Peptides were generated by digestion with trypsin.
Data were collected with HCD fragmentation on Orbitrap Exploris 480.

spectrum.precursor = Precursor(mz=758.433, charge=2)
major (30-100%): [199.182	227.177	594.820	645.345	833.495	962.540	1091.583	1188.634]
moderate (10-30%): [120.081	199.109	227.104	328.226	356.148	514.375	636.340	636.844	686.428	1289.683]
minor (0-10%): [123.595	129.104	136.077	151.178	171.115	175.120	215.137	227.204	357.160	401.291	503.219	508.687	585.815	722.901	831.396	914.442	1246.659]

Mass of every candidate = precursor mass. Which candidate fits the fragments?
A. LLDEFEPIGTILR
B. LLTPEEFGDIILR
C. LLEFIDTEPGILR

Choice B (LLTPEEFGDIILR).

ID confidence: 99%
Labelled peaks: 120.08 -> immonium F; 171.12 -> int(TP-CO); 175.12 -> y1; 199.11 -> int(TP); 199.18 -> a2; 227.10 -> int(PE); 227.18 -> b2; 328.23 -> b3; 356.15 -> int(PEE); 401.29 -> y3; 503.22 -> int(PEEF); 514.38 -> y4; 585.82 -> y10-H2O 2+; 594.82 -> y10 2+; 636.34 -> y11-H2O 2+; 636.84 -> y11-H2O 2+ M+1; 645.35 -> y11 2+; 686.43 -> y6; 833.50 -> y7; 962.54 -> y8; 1091.58 -> y9; 1188.63 -> y10; 1289.68 -> y11